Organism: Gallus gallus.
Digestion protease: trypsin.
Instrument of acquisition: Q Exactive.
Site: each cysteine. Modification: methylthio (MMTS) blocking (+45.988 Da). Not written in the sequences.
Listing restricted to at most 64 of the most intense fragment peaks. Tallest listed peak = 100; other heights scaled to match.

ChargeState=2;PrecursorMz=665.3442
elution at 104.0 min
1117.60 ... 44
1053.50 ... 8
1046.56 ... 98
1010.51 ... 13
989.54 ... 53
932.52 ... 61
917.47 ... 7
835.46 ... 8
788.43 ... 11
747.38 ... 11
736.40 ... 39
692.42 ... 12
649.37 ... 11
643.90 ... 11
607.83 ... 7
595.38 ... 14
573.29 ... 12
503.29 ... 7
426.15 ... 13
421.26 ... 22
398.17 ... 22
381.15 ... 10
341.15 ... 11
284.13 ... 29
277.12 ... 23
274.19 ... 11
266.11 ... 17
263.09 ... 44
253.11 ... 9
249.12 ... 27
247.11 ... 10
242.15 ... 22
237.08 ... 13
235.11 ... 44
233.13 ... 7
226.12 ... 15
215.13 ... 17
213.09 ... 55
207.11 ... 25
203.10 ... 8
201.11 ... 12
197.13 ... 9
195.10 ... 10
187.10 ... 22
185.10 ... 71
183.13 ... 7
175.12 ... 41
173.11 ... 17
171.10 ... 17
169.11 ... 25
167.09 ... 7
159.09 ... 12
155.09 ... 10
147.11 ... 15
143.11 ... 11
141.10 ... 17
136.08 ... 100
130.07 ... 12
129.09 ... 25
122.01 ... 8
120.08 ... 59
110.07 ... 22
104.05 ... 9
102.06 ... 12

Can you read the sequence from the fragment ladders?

The precursor, m/z 665.3442 with charge state 2+, has neutral mass 1328.674 Da.

y series, C-terminal end first, starting from the mass of water plus a proton (19.018):
y1 175.12: +156.10 = R
y2 274.19: +99.07 = V
y3 421.26: +147.07 = F
y5 649.37: +228.11 = a gap that could be D + L/I, or E + V, or M + P
y6 736.40: +87.03 = S
y7 835.46: +99.06 = V
y8 932.52: +97.06 = P
y9 989.54: +57.02 = G
y10 1046.56: +57.02 = G
y11 1117.60: +71.04 = A
What is left from the last y ion to MH+: 212.08 = a gap that could be D + P

b series (read from the N-terminus; start 1.007, a proton):
b2 213.09: +212.08 = a gap that could be D + P
b3 284.13: +71.04 = A
b4 341.15: +57.02 = G
b5 398.17: +57.02 = G

So far the sequence reads <212.08>AGGPVS<228.11>FVR, with masses in place of the unread parts.

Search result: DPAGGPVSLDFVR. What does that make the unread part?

The gap of 212.08 is DP, calculated 212.080.
The gap of 228.11 is LD, calculated 228.111.
Its calculated mass is 1328.672 Da, and the precursor gives 1328.674.

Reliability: 99%
Identified fragments: y10 1046.56, y8 932.52, Imm-F 120.08, b2 213.09, y9 989.54, y11 1117.60, y1 175.12, y6 736.40, b3 284.13, y3 421.26, b5 398.17, b3-H2O 266.11, b4 341.15, y5 649.37, y2 274.19, PV internal 197.13, y7 835.46, y12^2 607.83